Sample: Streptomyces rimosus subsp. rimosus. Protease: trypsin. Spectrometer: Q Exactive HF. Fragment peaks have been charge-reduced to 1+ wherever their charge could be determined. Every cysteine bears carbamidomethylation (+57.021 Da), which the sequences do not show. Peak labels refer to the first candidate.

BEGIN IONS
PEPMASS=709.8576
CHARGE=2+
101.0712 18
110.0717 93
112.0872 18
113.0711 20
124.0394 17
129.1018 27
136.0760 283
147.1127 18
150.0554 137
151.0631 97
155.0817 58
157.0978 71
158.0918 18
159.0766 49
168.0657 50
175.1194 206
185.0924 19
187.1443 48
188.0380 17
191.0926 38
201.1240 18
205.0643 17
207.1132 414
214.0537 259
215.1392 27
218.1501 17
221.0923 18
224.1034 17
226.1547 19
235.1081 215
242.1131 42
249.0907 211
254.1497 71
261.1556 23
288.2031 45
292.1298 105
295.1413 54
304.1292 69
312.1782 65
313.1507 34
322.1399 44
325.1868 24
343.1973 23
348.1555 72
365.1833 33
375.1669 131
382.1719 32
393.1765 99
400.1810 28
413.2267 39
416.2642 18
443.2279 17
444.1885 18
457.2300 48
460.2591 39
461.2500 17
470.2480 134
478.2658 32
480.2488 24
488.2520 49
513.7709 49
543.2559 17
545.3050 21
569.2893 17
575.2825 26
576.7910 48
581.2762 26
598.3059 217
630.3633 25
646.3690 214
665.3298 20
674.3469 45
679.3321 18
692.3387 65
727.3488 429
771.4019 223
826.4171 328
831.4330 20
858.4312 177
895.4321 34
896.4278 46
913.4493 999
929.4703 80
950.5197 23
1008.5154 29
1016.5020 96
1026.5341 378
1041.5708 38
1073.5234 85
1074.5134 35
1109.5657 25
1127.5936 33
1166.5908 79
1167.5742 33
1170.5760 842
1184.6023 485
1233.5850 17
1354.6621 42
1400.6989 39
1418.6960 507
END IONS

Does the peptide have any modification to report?
No reportable modification.

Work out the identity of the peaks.
immonium Q 101.07
immonium H 110.07
immonium R-NH3 112.09
immonium Y 136.08
y1-NH3 158.09
GT internal 159.08
y1 175.12
TL-CO internal 187.14
LS internal 201.12
a2 207.11
TL internal 215.14
YG internal 221.09
b2 235.11
b3 292.13
YGT-H2O internal 304.13
y2 312.18
YGT internal 322.14
a4 365.18
b4-H2O 375.17
b4 393.18
y3 413.23
y8²⁺ 457.23
y4 470.25
b5-H2O 488.25
y9²⁺ 513.77
b6-H2O 575.28
y5-NH3 581.28
y5 598.31
y12-H2O²⁺ 665.33
y6 727.35
y7 826.42
y8-H2O 895.43
y8-NH3 896.43
y8 913.45
y9-H2O 1008.52
y9 1026.53
y10-H2O 1109.57
y11-H2O 1166.59
y11-NH3 1167.57
y11 1184.60
p 1418.70

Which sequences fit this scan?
{"AYGTLSVEQGTHR": 0.99}

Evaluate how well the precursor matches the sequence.
Compared with the calculated m/z (709.8548), the error amounts to +4.0 ppm.

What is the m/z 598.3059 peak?
The ion y5 accounts for m/z 598.3059: the last 5 residues (QGTHR), charge 1+.

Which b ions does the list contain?
b2, b3 and b4.

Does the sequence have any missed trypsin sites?
Zero missed sites.